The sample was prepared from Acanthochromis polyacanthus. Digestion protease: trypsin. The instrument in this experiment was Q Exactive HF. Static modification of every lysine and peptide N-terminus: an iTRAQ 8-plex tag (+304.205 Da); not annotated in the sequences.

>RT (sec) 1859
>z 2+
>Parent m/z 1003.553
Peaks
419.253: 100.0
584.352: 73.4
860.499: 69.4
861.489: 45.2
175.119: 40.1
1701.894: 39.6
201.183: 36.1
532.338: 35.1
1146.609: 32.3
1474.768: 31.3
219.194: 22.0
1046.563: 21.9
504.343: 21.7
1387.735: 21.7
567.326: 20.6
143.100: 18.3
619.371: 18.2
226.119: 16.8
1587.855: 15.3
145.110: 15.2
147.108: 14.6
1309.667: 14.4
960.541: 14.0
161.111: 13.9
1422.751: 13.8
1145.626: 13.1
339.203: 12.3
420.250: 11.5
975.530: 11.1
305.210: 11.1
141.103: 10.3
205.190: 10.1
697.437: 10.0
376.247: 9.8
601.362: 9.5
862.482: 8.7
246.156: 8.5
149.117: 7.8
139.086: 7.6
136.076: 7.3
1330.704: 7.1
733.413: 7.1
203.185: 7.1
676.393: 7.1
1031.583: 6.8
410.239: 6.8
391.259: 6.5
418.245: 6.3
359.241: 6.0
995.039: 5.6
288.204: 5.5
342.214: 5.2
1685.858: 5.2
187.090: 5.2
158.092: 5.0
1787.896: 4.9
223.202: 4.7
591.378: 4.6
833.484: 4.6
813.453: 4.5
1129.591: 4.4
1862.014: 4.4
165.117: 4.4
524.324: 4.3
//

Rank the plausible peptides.
1. NLSGGQVADYIPQLAR - 99%

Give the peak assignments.
immonium Y 136.076; y1-NH3 158.092; y1 175.119; int. PQ 226.119; y2 246.156; intact tag 305.210; int. IPQ 339.203; y3-NH3 342.214; y3 359.241; a1 391.259; int. PQLA 410.239; b1 419.253; a2 504.343; b2 532.338; y5-NH3 567.326; y5 584.352; a3 591.378; b3-H2O 601.362; b3 619.371; b4 676.393; y6 697.437; b5 733.413; y7 860.499; b7 960.541; y8 975.530; prec-NH3(2+) 995.039; b8 1031.583; y9 1046.563; b9-NH3 1129.591; y10 1145.626; b9 1146.609; b10 1309.667; y12 1330.704; y13 1387.735; b11 1422.751; y14 1474.768; y15 1587.855

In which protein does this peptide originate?
glutaminase (A0A3Q1G3G0), residues 209 to 224 (not unique: other genes encoding it, 2).

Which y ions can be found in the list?
y1, y2, y3, y5, y6, y7, y8, y9, y10, y12, y13, y14 and y15.

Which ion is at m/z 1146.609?
The ion b9 accounts for m/z 1146.609: the first 9 residues (NLSGGQVAD), charge 1+.